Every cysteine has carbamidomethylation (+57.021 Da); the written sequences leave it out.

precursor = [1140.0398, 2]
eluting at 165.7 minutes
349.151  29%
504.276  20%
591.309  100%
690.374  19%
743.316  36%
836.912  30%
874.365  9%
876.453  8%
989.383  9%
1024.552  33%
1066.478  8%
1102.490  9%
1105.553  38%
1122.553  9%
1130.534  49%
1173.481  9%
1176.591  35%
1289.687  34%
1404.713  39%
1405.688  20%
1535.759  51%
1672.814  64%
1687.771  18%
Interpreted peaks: 504.276 = y5; 591.309 = y6 +S; 690.374 = y7 +V; 876.453 = y8 +W; 1105.553 = y11 +GTA; 1176.591 = y12 +A; 1289.687 = y13 +I; 1404.713 = y14 +D; 1535.759 = y15 +M; 1672.814 = y16 +H; 836.912 = y16 2+; 349.151 = b3 +AYN; 743.316 = b6 +WAH; 874.365 = b7 +M; 989.383 = b8 +D; 1102.490 = b9 +I; 1687.771 = b15; 1066.478 = b20 2+; 1130.534 = precursor-H2O 2+
Shortlist:
- AYNWAHMDIAGTAWVSGGKDK isolated at M+1 (strong, 90%)
Modifications: none; Monoisotopic mass: 2277.0637 Da; Measured neutral mass: 2278.065 Da (M+1 peak)

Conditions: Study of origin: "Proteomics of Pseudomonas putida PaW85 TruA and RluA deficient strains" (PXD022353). organism=Pseudomonas putida KT2440. Sample conditions: strain: PaW85 (KT2440 isogenic); material: whole cells; genotype: truA deletion; medium: M9 glucose + casamino acids; time: mid-log phase. Cleaved with trypsin. Instrument of acquisition: LTQ Orbitrap XL.